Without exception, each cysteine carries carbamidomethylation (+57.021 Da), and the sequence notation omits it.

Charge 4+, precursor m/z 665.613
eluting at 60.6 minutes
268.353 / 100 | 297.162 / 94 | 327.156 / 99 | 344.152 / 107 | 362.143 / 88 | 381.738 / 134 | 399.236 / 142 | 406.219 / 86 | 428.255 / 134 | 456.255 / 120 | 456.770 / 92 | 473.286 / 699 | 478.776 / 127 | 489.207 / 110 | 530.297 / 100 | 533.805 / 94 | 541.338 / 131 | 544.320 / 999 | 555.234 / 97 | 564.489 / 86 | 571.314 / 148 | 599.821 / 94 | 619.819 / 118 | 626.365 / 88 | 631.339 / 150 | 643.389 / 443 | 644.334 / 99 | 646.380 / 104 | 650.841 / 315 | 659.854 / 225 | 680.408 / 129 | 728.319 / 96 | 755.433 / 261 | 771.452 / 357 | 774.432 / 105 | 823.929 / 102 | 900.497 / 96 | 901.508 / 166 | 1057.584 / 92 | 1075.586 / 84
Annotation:
473.286	y4
544.320	y5
643.389	y6
771.452	y7
900.497	y8
428.255	b4
541.338	b5
1075.586	b9
823.929	b14^2
399.236	y3-NH3
456.255	y4-NH3
626.365	y6-NH3
297.162	b3-H2O
680.408	b6-NH3
478.776	b8-H2O^2
1057.584	b9-H2O
650.841	b11-NH3^2
Best hit: EGKLLRNYTQNIDTLEQVAGIQR [probable, 90%]
Mods: none; Formula: C114H191N35O38; Matched intensity: 60%; Bonds covered: 9 of 22; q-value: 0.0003; Source protein: NAD-dependent protein deacetylase sirtuin-1 (SIRT1, Q96EB6); Organism: Homo sapiens; Neutral mass: 2658.423 Da

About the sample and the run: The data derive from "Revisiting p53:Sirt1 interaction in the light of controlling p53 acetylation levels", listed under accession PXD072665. The sample analysed here came from Homo sapiens. Experimental condition: material: recombinant Sirt1; treatment: DSBU cross-linking; extract: AspN and trypsin digest. The protein sample was treated with trypsin for digestion.